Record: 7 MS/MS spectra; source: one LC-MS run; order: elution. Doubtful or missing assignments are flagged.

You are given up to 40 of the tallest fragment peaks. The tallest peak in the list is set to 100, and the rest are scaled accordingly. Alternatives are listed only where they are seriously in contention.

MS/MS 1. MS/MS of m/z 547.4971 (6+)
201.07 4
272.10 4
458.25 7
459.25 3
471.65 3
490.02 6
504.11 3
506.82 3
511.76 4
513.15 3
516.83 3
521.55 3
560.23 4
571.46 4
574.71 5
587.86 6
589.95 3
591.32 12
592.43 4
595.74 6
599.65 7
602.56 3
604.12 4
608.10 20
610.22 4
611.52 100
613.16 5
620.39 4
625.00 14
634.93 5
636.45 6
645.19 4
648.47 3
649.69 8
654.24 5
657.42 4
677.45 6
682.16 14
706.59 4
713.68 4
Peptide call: DLTVRTVTKKQRNKNTKQTRVVKVSVPR
Confidence: 60%
Runners-up: none
Explained peaks:
ion	m/z
y2	272.10
y4	458.25

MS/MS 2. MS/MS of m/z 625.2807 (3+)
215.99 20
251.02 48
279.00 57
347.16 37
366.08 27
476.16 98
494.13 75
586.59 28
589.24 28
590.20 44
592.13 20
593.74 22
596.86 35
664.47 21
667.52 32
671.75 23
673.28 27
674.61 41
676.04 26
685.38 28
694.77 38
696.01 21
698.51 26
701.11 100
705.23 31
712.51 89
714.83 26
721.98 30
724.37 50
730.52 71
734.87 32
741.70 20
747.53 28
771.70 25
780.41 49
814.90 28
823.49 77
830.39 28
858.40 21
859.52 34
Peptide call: not identified

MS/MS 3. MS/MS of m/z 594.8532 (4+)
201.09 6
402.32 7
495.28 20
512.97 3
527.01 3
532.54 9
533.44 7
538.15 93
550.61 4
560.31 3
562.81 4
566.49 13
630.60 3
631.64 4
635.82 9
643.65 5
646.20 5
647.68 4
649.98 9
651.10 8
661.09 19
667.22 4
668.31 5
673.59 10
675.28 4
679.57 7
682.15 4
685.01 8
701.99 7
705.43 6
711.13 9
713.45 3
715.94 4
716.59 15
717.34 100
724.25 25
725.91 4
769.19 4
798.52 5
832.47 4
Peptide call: DIPFIKKVDAVGYEKKIKATI
Confidence: 55%
Runners-up: none
Explained peaks:
ion	m/z
a2	201.09
y17+++	635.82
y12++	661.09
y6	673.59
b13++	724.25

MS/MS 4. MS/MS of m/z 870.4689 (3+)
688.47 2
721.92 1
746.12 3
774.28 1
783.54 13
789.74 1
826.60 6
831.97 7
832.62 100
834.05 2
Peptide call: DPRVWIHEGEKTMTKRVLTALE
Confidence: 60%
Runners-up: none
Explained peaks:
ion	m/z
y7-H2O	783.54
b14-H2O++	831.97

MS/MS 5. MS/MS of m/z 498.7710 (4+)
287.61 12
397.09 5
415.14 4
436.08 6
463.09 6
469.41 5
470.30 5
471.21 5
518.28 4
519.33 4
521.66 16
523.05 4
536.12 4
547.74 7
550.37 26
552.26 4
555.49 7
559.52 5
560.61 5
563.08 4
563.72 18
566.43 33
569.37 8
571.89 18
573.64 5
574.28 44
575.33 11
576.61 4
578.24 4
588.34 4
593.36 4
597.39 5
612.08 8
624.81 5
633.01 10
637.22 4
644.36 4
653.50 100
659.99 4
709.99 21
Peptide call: DKFKGPSVVLAYLPYHSA
Confidence: 90%
Runners-up: none
Explained peaks:
ion	m/z
y5++	287.61
b11++	571.89
y5	574.28
y5 13C	575.33
b12++	653.50
b13++	709.99

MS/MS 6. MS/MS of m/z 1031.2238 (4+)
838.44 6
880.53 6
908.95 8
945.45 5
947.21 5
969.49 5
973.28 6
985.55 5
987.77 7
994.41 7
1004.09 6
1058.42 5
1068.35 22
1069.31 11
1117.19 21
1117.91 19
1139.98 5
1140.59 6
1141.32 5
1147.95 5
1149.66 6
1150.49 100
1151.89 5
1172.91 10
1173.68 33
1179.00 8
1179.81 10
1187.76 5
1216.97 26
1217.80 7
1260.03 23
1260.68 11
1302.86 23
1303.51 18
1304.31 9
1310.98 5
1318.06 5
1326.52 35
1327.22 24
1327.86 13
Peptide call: none found

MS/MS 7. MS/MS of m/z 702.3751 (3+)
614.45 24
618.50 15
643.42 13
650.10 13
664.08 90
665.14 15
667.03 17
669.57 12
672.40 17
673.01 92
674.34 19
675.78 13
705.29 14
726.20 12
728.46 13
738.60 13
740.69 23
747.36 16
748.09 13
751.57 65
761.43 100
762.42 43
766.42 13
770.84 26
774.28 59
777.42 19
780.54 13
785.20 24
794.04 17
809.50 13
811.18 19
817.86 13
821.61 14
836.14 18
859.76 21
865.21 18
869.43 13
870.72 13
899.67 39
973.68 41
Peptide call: unidentified

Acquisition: The material is from Schizosaccharomyces pombe OY26. Experimental condition: strain: oy26; material: whole cell lysate; extract: in-gel digest with AspN. Enzyme: Asp-N. Measured on LTQ Orbitrap Elite (CID). Fragment tolerance: 0.5 m/z.